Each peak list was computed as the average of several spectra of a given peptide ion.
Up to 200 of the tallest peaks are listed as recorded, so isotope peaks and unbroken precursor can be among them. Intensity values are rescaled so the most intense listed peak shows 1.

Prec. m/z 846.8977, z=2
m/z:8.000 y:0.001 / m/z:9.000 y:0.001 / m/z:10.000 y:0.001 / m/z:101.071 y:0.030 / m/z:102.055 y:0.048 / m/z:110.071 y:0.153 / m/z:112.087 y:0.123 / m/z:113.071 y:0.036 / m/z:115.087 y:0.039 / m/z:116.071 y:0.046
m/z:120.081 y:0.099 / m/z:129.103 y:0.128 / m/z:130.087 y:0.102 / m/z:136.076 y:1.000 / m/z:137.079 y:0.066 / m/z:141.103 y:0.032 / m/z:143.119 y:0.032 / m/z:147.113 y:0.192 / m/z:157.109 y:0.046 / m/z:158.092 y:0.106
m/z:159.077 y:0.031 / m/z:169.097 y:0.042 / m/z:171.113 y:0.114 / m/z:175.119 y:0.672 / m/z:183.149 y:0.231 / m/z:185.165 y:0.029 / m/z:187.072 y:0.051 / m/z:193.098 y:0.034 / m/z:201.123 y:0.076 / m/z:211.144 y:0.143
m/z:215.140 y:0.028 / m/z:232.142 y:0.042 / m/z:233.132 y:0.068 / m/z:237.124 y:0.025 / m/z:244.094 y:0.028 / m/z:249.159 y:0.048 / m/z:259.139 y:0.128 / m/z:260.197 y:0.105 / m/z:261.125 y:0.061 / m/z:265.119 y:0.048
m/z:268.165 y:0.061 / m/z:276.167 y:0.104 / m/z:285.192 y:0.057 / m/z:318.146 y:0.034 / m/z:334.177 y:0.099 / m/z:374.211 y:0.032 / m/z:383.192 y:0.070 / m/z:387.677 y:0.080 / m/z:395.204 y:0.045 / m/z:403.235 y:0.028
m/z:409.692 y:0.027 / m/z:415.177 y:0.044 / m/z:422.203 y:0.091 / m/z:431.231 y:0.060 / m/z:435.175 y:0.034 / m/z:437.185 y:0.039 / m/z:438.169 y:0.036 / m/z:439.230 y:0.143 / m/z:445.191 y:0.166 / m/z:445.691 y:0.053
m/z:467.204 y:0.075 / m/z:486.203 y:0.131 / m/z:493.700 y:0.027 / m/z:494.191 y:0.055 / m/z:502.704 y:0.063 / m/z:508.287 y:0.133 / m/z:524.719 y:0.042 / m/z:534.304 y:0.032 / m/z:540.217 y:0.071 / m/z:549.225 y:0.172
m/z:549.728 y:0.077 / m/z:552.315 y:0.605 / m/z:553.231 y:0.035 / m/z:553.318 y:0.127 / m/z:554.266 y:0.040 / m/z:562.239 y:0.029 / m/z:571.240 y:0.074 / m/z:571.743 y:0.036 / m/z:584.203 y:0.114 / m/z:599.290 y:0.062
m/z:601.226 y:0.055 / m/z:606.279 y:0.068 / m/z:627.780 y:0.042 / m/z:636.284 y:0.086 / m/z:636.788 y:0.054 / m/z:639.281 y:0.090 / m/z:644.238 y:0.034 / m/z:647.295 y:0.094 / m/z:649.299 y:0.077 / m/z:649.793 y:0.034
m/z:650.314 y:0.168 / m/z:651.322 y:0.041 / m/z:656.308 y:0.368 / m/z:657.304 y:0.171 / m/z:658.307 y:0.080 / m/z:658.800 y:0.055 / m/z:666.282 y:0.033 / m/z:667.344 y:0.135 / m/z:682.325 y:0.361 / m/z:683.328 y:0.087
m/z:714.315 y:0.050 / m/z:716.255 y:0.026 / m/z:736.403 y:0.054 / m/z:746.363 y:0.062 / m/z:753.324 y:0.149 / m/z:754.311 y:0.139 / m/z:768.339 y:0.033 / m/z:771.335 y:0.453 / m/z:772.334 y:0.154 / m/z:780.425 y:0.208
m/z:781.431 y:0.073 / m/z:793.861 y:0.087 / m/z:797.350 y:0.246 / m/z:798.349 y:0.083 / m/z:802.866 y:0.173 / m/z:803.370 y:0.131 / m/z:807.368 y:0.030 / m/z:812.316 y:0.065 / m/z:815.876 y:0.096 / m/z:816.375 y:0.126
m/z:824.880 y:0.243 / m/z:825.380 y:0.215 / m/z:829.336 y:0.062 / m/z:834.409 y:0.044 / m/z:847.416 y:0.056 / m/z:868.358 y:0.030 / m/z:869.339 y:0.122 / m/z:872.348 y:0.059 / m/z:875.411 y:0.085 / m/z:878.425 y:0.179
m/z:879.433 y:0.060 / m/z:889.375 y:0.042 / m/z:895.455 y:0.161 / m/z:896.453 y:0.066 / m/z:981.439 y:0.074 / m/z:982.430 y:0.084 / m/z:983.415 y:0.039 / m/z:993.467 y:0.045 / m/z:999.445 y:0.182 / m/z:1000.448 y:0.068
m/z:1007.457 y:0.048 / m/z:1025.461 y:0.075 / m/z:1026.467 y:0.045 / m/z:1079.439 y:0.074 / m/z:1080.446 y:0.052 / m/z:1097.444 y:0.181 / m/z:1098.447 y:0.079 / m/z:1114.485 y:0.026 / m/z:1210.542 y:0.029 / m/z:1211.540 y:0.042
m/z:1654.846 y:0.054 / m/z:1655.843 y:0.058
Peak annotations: 175.119 = y(1) +R, 276.167 = y(2) +T, 439.230 = y(3) +Y, 552.315 = y(4) +I, 667.344 = y(5) +D, 780.425 = y(6) +L, 895.455 = y(7) +D, 524.719 = y(8)++ +D[Cation:K], 171.113 = b(2) +LG, 334.177 = b(3) +Y, 431.231 = b(4) +P, 157.109 = y(1)-H2O, 158.092 = y(1)-NH3, 259.139 = y(2)-NH3, 422.203 = y(3)-NH3, 534.304 = y(4)-H2O, 650.314 = y(5)-NH3, 878.425 = y(7)-NH3, 143.119 = a(2), 403.235 = a(4), 318.146 = internal GYP, 374.211 = internal YPI, 112.087 = immonium R-NH3, 136.076 = immonium Y, 137.079 = immonium Y 13C, 553.318 = y(4) 13C, 651.322 = y(5)-NH3 13C, 781.431 = y(6) 13C, 879.433 = y(7)-NH3 13C, 896.453 = y(7) 13C
Sequences that fit:
#1 LGYPITDDLDIYTR and a potassium ion in place of a proton (+37.956 Da), position not fixed by the fragments (confidence 0.99)
Species: Escherichia coli

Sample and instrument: The origin of the sample is Escherichia coli. MS2 fragmentation method: HCD.